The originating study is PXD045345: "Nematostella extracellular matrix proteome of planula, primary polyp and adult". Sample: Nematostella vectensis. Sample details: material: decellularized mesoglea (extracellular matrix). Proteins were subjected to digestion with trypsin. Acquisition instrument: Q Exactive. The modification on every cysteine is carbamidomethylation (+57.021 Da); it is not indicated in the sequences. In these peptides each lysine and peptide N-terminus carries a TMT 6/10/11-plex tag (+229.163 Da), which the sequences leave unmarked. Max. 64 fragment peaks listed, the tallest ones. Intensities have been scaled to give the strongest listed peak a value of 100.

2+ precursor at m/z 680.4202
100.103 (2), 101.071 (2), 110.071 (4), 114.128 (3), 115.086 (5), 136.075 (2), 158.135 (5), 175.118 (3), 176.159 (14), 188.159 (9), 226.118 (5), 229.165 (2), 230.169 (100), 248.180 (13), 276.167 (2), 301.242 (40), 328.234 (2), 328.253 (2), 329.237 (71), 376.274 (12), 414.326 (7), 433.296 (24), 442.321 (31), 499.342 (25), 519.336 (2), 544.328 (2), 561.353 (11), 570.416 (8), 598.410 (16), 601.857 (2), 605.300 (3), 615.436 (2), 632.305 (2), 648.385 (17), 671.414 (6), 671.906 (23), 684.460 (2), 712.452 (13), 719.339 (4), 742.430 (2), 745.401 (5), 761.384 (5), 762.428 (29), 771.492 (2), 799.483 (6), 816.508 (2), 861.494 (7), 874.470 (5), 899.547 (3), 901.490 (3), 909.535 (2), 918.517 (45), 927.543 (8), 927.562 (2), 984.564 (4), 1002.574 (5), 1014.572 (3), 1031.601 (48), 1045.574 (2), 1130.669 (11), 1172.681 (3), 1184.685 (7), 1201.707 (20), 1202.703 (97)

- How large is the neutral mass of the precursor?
  In daltons, 1358.826, from (m/z − 1.00728) × 2.

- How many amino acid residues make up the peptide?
  A total of 9 residues.

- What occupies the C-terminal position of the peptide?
  Lysine (K)

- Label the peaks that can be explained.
  101.071 -> Imm-Q; 230.169 -> cleaved tag; 301.242 -> a1; 329.237 -> b1; 376.274 -> y1; 414.326 -> a2; 433.296 -> y2; 442.321 -> b2; 499.342 -> b3; 544.328 -> y3-17; 561.353 -> y3; 570.416 -> a4; 598.410 -> b4; 648.385 -> y4; 671.414 -> precursor-18^2; 671.906 -> precursor-17^2; 684.460 -> a5; 712.452 -> b5; 745.401 -> y5-17; 762.428 -> y5; 771.492 -> a6; 799.483 -> b6; 861.494 -> y6; 899.547 -> a7; 901.490 -> y7-17; 909.535 -> b7-18; 918.517 -> y7; 927.543 -> b7; 984.564 -> b8; 1014.572 -> y8-17; 1031.601 -> y8

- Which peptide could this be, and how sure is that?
  VIGVNSQGK - 99%